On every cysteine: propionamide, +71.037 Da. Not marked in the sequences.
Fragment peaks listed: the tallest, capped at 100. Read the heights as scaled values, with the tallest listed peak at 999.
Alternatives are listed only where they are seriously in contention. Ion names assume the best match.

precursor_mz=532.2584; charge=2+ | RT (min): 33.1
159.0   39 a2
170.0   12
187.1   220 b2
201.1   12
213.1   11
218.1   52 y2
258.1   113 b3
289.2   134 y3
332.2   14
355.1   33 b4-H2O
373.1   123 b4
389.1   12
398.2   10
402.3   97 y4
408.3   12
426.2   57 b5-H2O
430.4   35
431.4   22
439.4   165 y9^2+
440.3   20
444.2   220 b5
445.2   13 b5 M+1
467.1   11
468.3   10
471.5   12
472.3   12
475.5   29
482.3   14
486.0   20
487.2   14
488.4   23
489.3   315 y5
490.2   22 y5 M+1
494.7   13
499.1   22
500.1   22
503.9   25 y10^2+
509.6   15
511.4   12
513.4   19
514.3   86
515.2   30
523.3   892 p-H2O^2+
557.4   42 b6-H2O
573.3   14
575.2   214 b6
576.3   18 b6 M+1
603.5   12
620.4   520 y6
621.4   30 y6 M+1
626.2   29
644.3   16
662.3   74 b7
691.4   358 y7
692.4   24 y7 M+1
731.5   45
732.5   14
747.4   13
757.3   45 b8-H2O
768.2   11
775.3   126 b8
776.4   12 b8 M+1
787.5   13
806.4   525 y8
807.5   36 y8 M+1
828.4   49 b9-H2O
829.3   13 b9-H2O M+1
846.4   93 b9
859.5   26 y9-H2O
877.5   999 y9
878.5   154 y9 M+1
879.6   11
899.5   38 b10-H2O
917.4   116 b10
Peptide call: GEADAMSIAAK
Match probability: 99%
Calculated mass: 1062.5016 Da
Precursor error: +0.6 ppm
Explained intensity: 90%
Backbone bonds with an ion: 10 of 10
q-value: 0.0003
Protein: Cell wall binding protein cwp2 (cwp2, Q183M5)
Observed mass: 1062.502 Da
Order not shown by the fragments: none

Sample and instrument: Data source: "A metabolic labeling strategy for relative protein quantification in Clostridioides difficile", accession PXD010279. The sample under study is from Clostridioides difficile 630. Cytosolic protein from sonicated cells, 14N sample mixed 1:1 with 15N heavy standard, SDS-PAGE with 10 gel slices, in-gel trypsin digestion, iRT peptides; nanoLC C18 80 min gradient, LTQ Orbitrap Velos Pro, top-20 DDA. The proteins had been digested by trypsin. Which instrument and fragmentation? LTQ Orbitrap Velos and CID. Fragment masses are of low resolution, good to about 0.5 m/z.